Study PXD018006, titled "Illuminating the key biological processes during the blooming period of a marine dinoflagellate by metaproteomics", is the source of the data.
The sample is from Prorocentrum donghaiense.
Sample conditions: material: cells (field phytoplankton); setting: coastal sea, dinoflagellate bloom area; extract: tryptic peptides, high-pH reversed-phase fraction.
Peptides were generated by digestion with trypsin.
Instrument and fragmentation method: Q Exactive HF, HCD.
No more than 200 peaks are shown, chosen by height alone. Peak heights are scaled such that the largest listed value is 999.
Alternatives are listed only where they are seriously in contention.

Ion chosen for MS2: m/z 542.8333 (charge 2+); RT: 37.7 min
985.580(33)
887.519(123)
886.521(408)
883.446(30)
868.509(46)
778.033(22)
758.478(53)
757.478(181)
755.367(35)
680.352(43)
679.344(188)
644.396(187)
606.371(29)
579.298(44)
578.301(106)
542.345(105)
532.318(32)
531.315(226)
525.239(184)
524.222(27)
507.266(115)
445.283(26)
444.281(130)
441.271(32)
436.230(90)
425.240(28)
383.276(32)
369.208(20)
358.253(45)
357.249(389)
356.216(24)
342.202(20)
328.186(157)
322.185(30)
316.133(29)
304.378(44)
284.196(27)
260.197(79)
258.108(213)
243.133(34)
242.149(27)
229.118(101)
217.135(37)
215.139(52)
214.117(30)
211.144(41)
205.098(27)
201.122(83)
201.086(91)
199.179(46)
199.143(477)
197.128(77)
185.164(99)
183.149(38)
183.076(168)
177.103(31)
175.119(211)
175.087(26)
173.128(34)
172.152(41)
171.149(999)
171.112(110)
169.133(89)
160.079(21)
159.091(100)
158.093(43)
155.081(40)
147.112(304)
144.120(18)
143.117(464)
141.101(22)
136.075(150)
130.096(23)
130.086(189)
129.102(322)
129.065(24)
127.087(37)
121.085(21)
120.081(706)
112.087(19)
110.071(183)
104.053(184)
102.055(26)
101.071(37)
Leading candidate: VVELLSSPLK (confidence 0.99)
Matched intensity: 52%; From protein: Selenoprotein O (PCOR1329_LOCUS45659, A0ABN9U719); Position in protein: 31-40; Neutral mass: 1083.652 Da; Stretches of unproven order: none
Assigned peaks: y1 (147.112), y2 (260.197), y3 (357.249), y4 (444.281), y5 (531.315), y6 (644.396), y7 (757.478), y8 (886.521), y9 (985.580), b2 (199.143), b3 (328.186), b4 (441.271), y1-H2O (129.102), y1-NH3 (130.086), y8-H2O (868.509), a2 (171.149), int LS-CO (173.128), int PL-CO (183.149), int LS (201.122), int PL (211.144), int EL-CO (215.139), int VE (229.118), int EL (243.133), int VEL (342.202), int ELL (356.216), imm(E) (102.055), a2 13C (172.152), y3 13C (358.253), y4 13C (445.283), y5 13C (532.318), y7 13C (758.478), y8 13C (887.519)